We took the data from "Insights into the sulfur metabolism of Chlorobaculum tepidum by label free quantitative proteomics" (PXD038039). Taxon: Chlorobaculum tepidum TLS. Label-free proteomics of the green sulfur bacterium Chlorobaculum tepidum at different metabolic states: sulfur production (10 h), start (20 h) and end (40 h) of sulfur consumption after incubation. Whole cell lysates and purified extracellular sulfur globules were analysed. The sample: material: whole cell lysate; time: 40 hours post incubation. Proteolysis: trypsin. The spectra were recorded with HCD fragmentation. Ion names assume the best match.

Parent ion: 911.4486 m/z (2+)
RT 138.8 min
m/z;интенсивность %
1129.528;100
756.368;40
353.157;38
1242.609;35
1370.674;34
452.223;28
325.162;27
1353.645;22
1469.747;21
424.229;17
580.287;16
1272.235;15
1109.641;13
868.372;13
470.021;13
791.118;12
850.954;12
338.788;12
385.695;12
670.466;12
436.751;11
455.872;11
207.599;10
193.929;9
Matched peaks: {"y_6+": 756.368, "y_9+ +PFE": 1129.528, "y_10+ +L": 1242.609, "y_11+ +Q": 1370.674, "y_12+ +V": 1469.747, "b_4+": 353.157, "b_5+ +V": 452.223, "b_6+ +Q": 580.287, "y_7-NH3+": 868.372, "y_11-NH3+": 1353.645, "a_4+": 325.162, "a_5+": 424.229}
Possible identities:
1. SAGHVQLPFEPFSYSR 90%
Modifications: none; Intensity explained: 73%; Bonds covered: 5 of 15; Residues the ladder does not order: S1-H4, P8-E10, P11-R16